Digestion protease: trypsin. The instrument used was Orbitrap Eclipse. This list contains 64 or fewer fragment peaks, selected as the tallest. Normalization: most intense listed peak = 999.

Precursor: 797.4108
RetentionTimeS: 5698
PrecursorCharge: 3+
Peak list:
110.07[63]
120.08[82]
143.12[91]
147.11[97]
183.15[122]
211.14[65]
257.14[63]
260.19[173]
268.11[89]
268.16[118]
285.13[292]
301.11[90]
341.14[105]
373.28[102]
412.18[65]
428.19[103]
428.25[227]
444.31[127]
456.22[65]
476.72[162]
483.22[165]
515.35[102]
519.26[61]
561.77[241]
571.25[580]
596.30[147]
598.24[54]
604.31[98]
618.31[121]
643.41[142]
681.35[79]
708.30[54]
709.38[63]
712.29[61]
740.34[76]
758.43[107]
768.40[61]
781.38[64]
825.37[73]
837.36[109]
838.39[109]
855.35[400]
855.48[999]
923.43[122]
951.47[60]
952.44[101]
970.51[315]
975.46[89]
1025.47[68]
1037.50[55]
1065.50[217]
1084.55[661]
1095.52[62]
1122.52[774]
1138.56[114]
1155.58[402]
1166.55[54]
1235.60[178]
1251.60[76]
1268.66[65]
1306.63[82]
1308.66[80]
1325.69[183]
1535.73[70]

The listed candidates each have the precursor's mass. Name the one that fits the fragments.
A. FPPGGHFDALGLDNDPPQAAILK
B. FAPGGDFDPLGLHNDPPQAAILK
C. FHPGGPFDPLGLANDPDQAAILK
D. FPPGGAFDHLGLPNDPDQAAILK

Answer: C, FHPGGPFDPLGLANDPDQAAILK. Counting the matched b and y ions gives 9 for A, 6 for B, 26 for C and 14 for D.

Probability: 99%
Fragment ions: {"y1": 147.11, "y2": 260.19, "y3": 373.28, "y4": 444.31, "y5": 515.35, "y6": 643.41, "y7": 758.43, "y8": 855.48, "y8^2+": 428.25, "y9": 970.51, "y10": 1084.55, "y11": 1155.58, "y12": 1268.66, "y13": 1325.69, "b2": 285.13, "b7": 740.34, "b8^2+": 428.19, "b9": 952.44, "b9^2+": 476.72, "b10": 1065.50, "b11": 1122.52, "b11^2+": 561.77, "b12": 1235.60, "b12^2+": 618.31, "b13": 1306.63, "b15": 1535.73, "y11-NH3": 1138.56, "y13-NH3": 1308.66, "b8-H2O": 837.36, "a2": 257.14, "a10": 1037.50, "int. PL-CO": 183.15, "int. PL": 211.14, "int. PLG": 268.16, "int. AND": 301.11, "int. PDQ": 341.14, "int. PDQA": 412.18, "int. PGGPF": 456.22, "int. PDQAA": 483.22, "int. PGGPFD": 571.25, "int. PDQAAI": 596.30, "H immonium": 110.07, "F immonium": 120.08}